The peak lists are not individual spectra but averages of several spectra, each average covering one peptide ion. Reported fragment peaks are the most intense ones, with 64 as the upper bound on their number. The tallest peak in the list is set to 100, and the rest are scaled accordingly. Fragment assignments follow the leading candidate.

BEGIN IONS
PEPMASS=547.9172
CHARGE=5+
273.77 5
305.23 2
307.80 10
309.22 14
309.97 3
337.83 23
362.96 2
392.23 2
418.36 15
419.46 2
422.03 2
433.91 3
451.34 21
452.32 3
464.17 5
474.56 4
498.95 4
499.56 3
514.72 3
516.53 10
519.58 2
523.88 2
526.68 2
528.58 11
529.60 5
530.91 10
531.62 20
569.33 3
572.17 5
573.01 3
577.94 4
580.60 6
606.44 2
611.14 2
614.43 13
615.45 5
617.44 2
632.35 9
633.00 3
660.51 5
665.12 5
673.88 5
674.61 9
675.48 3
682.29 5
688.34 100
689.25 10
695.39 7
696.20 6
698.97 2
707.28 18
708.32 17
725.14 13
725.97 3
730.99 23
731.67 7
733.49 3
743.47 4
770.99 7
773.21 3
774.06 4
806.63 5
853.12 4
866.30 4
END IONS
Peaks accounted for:
451.34	y1 +K(itraq8)
614.43	y2 +Y
307.80	y2++
743.47	y3 +E
673.88	y8++
632.35	y10+++ +DK(itraq8)
688.34	y12+++ +PA
707.28	y13+++ +G
730.99	y14+++ +A
418.36	b1 +(itraq8)-I
617.44	b3 +QA
309.22	b3++
337.83	b4++ +G
419.46	b1 M+1
452.32	y1 M+1
615.45	y2 M+1
Sequence: (itraq8)-IQAGPADK(itraq8)PMIYVEYK(itraq8)
Estimated probability: 99%
Formula: C105[13C]21H203N28[15N]3O33S; Monoisotopic mass: 2734.5496 Da; Bonds covered: 9 of 15; Protein's organism: Arabidopsis thaliana; Order not shown by the fragments: P5-A6, D7-K8, P9-V13

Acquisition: Taxon: Arabidopsis thaliana. Fragmentation was carried out by CID. Fragment masses are of low resolution, good to about 0.5 m/z.